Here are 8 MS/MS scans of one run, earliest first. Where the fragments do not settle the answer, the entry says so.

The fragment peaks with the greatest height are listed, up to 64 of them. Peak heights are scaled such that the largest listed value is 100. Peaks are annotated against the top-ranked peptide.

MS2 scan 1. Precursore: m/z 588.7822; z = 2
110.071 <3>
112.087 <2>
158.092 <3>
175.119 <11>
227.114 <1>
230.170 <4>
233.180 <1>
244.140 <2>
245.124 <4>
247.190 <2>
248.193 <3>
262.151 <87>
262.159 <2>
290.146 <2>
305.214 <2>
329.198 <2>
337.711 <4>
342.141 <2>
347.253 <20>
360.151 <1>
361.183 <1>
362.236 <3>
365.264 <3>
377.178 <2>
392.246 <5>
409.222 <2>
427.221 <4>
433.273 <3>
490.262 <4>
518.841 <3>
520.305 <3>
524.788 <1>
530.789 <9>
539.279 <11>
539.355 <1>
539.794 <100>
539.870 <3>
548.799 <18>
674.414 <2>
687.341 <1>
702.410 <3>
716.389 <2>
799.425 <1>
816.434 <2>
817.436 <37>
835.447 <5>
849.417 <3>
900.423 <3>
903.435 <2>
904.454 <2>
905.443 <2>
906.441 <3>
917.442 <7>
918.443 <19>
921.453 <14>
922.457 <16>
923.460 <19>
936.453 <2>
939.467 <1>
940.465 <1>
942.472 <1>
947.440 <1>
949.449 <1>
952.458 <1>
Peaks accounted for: immonium R-NH3 = 112.087; y1-NH3 = 158.092; y1 = 175.119; y2-H2O = 244.140; y2-NH3 = 245.124; y2 = 262.151; tag ion = 305.214; y3-NH3 = 360.151; y3 = 377.178; b1 = 392.246; y4 = 490.262; b2 = 520.305; precursor-H3PO4++ = 539.794; y6-H3PO4 = 687.341; b4-H3PO4 = 702.410; b5-H3PO4 = 817.436
Potential peptides: {"[+304.2071]-SQS[+79.9663]LDSR": 0.99}
Intensity explained: 55%
Bonds covered: 6 of 6
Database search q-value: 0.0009
Species: Mus musculus
Neutral mass: 1175.550 Da

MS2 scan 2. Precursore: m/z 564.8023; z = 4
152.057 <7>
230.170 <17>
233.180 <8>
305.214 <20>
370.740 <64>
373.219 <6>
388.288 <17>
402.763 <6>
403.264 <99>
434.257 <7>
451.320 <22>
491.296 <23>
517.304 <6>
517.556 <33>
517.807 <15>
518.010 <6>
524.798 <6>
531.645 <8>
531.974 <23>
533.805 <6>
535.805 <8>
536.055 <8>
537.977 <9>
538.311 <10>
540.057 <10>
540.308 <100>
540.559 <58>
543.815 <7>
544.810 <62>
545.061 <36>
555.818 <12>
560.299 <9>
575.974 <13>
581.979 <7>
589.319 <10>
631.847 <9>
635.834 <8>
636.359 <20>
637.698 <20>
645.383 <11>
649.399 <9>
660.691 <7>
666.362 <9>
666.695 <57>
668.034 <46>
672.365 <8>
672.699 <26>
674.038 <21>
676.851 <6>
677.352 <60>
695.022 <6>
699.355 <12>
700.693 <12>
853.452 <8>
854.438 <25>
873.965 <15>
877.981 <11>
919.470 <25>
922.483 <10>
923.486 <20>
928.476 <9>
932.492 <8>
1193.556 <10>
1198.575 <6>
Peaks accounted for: tag ion = 305.214; y4++ = 403.264; b1 = 434.257; y1 = 451.320; b3++ = 491.296; y6-H3PO4++ = 524.798; precursor-H3PO4++++ = 540.308; precursor-H3PO4++++ 13C = 540.559; b4++ = 555.818; precursor-H2O++++ = 560.299; y7-H3PO4++ = 589.319; b5++ = 635.834; b6-H3PO4++ = 677.352
Potential peptides: {"[+304.2071]-EK[+304.2071]DEC[+57.0215]T[+79.9663]PTRK[+304.2071]": 0.99}
Intensity explained: 35%
Bonds covered: 6 of 9
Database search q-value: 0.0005
Species: Mus musculus
Neutral mass: 2255.180 Da

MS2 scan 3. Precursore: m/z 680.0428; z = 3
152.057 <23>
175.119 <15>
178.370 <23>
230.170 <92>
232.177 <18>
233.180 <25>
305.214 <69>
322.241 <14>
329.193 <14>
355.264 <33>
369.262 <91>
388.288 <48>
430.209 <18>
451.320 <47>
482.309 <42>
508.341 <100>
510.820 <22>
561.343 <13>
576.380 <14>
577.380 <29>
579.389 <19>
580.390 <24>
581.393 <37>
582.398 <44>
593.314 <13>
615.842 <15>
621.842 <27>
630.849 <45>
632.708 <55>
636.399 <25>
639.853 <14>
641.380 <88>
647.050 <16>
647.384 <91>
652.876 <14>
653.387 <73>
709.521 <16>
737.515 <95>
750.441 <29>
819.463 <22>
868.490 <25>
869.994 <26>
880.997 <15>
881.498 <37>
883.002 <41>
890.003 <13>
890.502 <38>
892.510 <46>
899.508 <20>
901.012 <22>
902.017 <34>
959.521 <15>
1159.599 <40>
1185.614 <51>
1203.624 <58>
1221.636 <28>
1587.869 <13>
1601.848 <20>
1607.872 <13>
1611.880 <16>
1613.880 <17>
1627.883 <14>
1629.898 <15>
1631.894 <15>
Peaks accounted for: tag ion = 305.214; b1++ = 369.262; y1 = 451.320; b3++ = 482.309; y2 = 508.341; b4++ = 510.820; b5++ = 561.343; y3 = 636.399; precursor-H3PO4+++ = 647.384; b7-H3PO4++ = 652.876; a1 = 709.521; b1 = 737.515; y4 = 750.441; y5-H3PO4 = 819.463; y9-H3PO4 = 1203.624
Potential peptides: {"[+304.2071]-K[+304.2071]PEGTS[+79.9663]NQGK[+304.2071]": 0.99}
Intensity explained: 34%
Bonds covered: 8 of 9
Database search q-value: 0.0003
Species: Mus musculus
Neutral mass: 2037.107 Da

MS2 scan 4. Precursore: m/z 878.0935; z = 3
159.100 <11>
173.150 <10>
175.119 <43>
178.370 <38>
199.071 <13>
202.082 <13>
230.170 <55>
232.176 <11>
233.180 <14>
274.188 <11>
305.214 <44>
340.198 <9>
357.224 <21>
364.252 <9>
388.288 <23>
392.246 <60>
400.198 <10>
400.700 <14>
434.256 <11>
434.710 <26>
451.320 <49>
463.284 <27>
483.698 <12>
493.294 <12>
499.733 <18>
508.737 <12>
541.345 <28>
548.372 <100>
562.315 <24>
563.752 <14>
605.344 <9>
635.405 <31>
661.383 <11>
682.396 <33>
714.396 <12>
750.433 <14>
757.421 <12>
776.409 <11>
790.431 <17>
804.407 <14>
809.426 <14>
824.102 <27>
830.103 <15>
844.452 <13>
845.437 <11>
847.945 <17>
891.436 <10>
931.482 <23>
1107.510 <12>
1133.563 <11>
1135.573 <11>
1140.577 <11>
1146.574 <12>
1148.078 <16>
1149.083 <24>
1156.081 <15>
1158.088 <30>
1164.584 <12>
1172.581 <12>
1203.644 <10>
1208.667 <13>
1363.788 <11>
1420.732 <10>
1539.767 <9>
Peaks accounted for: y1 = 175.119; y2 = 274.188; tag ion = 305.214; y3-CH4SO = 357.224; a1 = 364.252; b1 = 392.246; b2 = 493.294; y5-CH4SO = 541.345; b3-H3PO4 = 562.315; y5 = 605.344; b4-H3PO4 = 661.383; y10-CH4SO++ = 682.396; y10++ = 714.396; y7-CH4SO = 757.421; b5-H3PO4 = 776.409; y8-CH4SO = 844.452; precursor-H3PO4+++ = 845.437; b6-H3PO4 = 891.436; y9-CH4SO = 931.482; b8-H3PO4 = 1107.510; y10-CH4SO = 1363.788
Potential peptides: {"[+304.2071]-STS[+79.9663]VDDTDK[+304.2071]SSSEAIM[+15.9949]VR": 0.95}
Intensity explained: 33%
Bonds covered: 6 of 17
Species: Mus musculus
Neutral mass: 2631.259 Da

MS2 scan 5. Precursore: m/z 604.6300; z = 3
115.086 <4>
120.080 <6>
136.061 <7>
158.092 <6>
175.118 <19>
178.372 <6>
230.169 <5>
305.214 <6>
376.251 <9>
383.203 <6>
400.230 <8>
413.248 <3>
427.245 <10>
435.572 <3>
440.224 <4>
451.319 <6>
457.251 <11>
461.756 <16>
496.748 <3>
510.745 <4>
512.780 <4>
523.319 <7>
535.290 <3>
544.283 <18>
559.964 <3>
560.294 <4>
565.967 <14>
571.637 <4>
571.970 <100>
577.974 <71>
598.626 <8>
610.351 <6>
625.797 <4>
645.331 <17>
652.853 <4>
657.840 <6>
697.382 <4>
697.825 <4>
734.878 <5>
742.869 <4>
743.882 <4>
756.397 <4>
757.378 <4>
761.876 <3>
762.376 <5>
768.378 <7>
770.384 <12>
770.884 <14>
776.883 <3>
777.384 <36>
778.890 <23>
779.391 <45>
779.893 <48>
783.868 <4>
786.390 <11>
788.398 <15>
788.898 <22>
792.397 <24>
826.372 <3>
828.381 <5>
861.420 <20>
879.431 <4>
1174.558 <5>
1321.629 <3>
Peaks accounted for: immonium F = 120.080; y1-NH3 = 158.092; y1 = 175.118; tag ion = 305.214; b1 = 376.251; y4-NH3 = 383.203; y4 = 400.230; b5++ = 427.245; y5-NH3 = 440.224; y5 = 457.251; b6-H3PO4++ = 461.756; b6++ = 510.745; b2 = 523.319; b7-H3PO4++ = 535.290; y6 = 544.283; precursor-H3PO4+++ = 571.970; precursor-H2O+++ = 598.626; b3 = 610.351; b8-H2O++ = 625.797; y7 = 645.331; b10-H3PO4++ = 657.840; b4 = 697.382; b10-H2O++ = 697.825; b12-H3PO4++ = 734.878; b12++ = 783.868; y8 = 792.397; y9-H3PO4 = 861.420
Potential peptides: {"[+304.2071]-AFSSRS[+79.9663]FTSGPGAR": 0.99}
Intensity explained: 44%
Bonds covered: 12 of 13
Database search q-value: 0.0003
Species: Mus musculus
Neutral mass: 1810.868 Da

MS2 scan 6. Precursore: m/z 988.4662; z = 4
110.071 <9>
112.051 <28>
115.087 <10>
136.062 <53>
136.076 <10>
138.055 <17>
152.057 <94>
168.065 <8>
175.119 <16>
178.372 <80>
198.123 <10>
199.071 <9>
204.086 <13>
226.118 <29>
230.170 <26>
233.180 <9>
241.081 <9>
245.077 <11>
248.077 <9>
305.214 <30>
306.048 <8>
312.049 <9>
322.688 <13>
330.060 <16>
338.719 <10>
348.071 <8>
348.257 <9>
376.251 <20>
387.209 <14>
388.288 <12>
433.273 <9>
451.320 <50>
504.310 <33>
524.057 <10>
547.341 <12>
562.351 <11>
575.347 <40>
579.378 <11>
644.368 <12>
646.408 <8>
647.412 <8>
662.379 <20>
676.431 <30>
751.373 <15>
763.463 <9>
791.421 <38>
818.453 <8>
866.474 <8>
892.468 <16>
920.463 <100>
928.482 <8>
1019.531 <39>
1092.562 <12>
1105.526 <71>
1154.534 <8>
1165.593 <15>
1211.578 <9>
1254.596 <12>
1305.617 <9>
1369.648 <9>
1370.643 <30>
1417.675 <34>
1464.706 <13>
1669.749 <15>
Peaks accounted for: immonium H = 110.071; y1 = 175.119; y3++ = 226.118; tag ion = 305.214; a1 = 348.257; b1 = 376.251; b2 = 433.273; b3 = 504.310; b4 = 575.347; b5-H2O = 644.368; b5 = 662.379; y6 = 751.373; b6 = 791.421; a7 = 892.468; b7 = 920.463; b8 = 1019.531; b20-H3PO4++ = 1092.562; y9 = 1105.526; y21-H3PO4++ = 1154.534; y23-H3PO4++ = 1254.596; y11 = 1370.643; y26-H3PO4++ = 1417.675; y14 = 1669.749
Potential peptides: {"[+304.2071]-AGAASEEVPQTSLSSARPGT[+79.9663]PSDHQPQEATQFER": 0.45, "[+304.2071]-AGAASEEVPQTSLSS[+79.9663]ARPGTPSDHQPQEATQFER": 0.20, "[+304.2071]-AGAASEEVPQTSLS[+79.9663]SARPGTPSDHQPQEATQFER": 0.20}
These differ only in where the modification sits.
Species: Mus musculus
Neutral mass: 3949.836 Da

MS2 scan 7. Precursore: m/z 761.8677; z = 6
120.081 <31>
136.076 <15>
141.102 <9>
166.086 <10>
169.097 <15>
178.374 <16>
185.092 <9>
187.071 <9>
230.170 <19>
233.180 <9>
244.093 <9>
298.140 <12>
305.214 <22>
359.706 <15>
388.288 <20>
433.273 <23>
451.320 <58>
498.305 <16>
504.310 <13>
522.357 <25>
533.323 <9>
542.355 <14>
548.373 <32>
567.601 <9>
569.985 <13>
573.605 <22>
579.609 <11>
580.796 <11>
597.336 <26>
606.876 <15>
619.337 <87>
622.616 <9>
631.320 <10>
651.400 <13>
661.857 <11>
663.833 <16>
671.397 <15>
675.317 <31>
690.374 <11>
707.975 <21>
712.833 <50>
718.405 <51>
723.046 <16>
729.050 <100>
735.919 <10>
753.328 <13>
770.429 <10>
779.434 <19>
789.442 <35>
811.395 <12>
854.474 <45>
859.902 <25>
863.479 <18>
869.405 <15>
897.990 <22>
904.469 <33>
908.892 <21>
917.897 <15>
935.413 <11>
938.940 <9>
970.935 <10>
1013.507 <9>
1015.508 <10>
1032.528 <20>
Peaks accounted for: int PA-CO = 141.102; int PA = 169.097; int AD = 187.071; int DQ = 244.093; int PAE = 298.140; tag ion = 305.214; b1 = 433.273; y1 = 451.320; b2 = 504.310; y2 = 522.357; y4++ = 542.355; y5++ = 606.876; b3 = 619.337; y3 = 651.400; y6++ = 671.397; b4 = 718.405; y7++ = 735.919; y8-H2O++ = 770.429; y8++ = 779.434; b5 = 789.442; y10-H2O++ = 854.474; y10++ = 863.479; y11-H3PO4++ = 897.990; b6 = 904.469; b7-NH3 = 1015.508; b7 = 1032.528
Potential peptides: {"[+304.2071]-QADVADQQTTELPAENGETENQS[+79.9663]PASEEEK[+304.2071]EAK[+304.2071]": 0.60, "[+304.2071]-QADVADQQTTELPAENGETENQSPAS[+79.9663]EEEK[+304.2071]EAK[+304.2071]": 0.30}
These differ only in where the modification sits.
Species: Mus musculus
Neutral mass: 4565.163 Da

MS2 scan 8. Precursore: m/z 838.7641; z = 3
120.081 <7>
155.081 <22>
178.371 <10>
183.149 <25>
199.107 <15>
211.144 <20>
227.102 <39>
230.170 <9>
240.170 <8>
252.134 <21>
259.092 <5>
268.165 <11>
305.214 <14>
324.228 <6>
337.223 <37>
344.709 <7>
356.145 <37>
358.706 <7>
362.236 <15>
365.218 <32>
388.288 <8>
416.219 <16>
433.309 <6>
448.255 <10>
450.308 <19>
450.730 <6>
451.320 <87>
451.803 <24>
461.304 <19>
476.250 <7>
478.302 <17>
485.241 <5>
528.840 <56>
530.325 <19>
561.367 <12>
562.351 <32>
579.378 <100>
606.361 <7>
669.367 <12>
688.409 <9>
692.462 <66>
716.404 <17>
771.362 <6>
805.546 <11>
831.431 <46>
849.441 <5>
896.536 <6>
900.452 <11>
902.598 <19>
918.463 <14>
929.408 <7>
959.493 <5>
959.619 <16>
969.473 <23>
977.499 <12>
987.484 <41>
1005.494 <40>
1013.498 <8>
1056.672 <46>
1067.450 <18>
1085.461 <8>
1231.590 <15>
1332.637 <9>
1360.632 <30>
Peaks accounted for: int PG = 155.081; int PL-CO = 183.149; int PE-CO = 199.107; int PL = 211.144; int PE = 227.102; int PGP = 252.134; int EE = 259.092; int GPL = 268.165; tag ion = 305.214; int PLL = 324.228; int PEE = 356.145; b1 = 362.236; int PGPL = 365.218; a2 = 433.309; y1 = 451.320; y5++ = 451.803; b2 = 461.304; int PGPLL = 478.302; y7++ = 528.840; b3-H3PO4 = 530.325; y2-H2O = 561.367; y2-NH3 = 562.351; y2 = 579.378; int PGPLLQ = 606.361; y3 = 692.462; b4-H3PO4 = 716.404; y4 = 805.546; b5-H3PO4 = 831.431; y5 = 902.598; b6-H3PO4 = 918.463; b5 = 929.408; y6 = 959.619; b7-H3PO4 = 1005.494; y7 = 1056.672; b7-H2O = 1085.461; b9-H3PO4 = 1231.590; b10-H3PO4 = 1360.632
Potential peptides: {"[+304.2071]-GVS[+79.9663]WDSSPEEPGPLLQK[+304.2071]": 0.99}
Intensity explained: 75%
Bonds covered: 10 of 16
Species: Mus musculus
Neutral mass: 2513.270 Da

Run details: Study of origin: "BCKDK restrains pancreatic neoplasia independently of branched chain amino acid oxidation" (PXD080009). Origin (species): Mus musculus. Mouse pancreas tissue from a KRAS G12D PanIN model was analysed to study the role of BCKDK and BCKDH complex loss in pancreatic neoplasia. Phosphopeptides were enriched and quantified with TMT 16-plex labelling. Pancreas ground under liquid nitrogen, lysed with SDC, S-trap tryptic digestion, TMTpro 16-plex labelling, Fe-NTA phosphopeptide enrichment, nanoLC Orbitrap Fusion Lumos with FAIMS, DDA hrMS2. Conditions of this sample: material: pancreas tissue; extract: phosphopeptide enrichment (Fe-NTA). The digest was prepared with trypsin. The instrument was Orbitrap Fusion Lumos, and the fragmentation method was HCD.